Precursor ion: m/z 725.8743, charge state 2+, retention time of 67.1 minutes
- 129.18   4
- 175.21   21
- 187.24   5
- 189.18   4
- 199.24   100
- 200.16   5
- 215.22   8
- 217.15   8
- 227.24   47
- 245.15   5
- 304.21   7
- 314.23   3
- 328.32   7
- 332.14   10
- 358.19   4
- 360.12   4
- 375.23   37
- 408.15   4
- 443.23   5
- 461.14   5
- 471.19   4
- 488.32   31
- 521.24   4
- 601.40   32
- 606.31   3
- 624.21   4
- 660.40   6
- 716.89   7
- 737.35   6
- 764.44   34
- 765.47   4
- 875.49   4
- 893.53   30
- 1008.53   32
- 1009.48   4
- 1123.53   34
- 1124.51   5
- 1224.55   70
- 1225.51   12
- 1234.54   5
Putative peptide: LLTDDEYLIAER
Match confidence: 99%
Mods: none
Molecular formula: C64H103N15O23
Precursor error: -0.7 ppm
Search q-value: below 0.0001
Taxon: Salmonella phage
Measured neutral mass: 1449.734 Da
Residues the ladder does not order: none
Matched peaks:
- y1, 175.21
- a2, 199.24
- b2, 227.24
- y2, 304.21
- b3, 328.32
- y3-17, 358.19
- y3, 375.23
- b4, 443.23
- y4, 488.32
- y5, 601.40
- y11-18^2, 660.40
- parent-18^2, 716.89
- y6, 764.44
- y6 13C, 765.47
- y7-18, 875.49
- y7, 893.53
- y8, 1008.53
- y8 13C, 1009.48
- y9, 1123.53
- y9 13C, 1124.51
- y10, 1224.55
- y10 13C, 1225.51

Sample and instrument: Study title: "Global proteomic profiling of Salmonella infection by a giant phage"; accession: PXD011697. Biological source: Salmonella phage SPN3US. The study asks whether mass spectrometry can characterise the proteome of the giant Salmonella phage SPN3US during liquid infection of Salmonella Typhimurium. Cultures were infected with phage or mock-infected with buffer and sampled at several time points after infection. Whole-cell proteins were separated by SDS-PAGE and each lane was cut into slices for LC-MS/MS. Cells pelleted, boiled in SDS buffer, separated on 12% SDS-PAGE, each lane cut into six slices, reduced (TCEP), alkylated (iodoacetamide), trypsin digested in gel; HPLC-ESI-MS/MS on Orbitrap Fusion Lumos. Sample conditions: material: cells; medium: M9CA medium with glucose. Enzyme used for proteolysis: trypsin. For these measurements the instrument was Orbitrap Fusion Lumos. Fragment tolerance: 0.5 m/z.